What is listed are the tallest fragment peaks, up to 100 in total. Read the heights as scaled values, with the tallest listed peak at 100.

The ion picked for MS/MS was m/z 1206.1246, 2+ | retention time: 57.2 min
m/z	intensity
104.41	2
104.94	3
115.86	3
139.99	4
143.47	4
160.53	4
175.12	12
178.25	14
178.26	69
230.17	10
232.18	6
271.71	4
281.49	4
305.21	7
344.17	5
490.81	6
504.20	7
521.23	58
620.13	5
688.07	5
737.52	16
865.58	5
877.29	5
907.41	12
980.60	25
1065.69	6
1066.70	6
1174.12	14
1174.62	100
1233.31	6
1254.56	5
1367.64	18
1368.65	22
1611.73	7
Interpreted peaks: {"y1+ +R": 175.12, "y3+ +C[+57.0215]W": 521.23, "y7+": 907.41, "b1+ +[+304.2071]-K[+304.2071]": 737.52, "b3+ +GA": 865.58, "b4+ +D": 980.60, "y2-NH3+": 344.17, "y3-NH3+": 504.20, "y10-CH4SO+": 1254.56, "y11-CH4SO+": 1367.64, "precursor-CH4SO++": 1174.12, "tag ion": 305.21, "y11-CH4SO+ 13C": 1368.65}
Call: [+304.2071]-K[+304.2071]GADIM[+15.9949]YTGTLDC[+57.0215]WR
Probability: 90%
Molecular formula: C93[13C]14H169N23[15N]4O31S2
Theoretical neutral mass: 2410.2270 Da
Backbone bonds with an ion: 6 of 14
Organism: Mus musculus
Neutral mass: 2410.235 Da
Order taken from the database: G2-A3, I5-T8, G9-D12, C13-W14

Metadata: Source organism: Mus musculus. Sample details: material: heart. The sample was digested using trypsin. The instrument in this experiment was Orbitrap Fusion Lumos; ions were fragmented by HCD.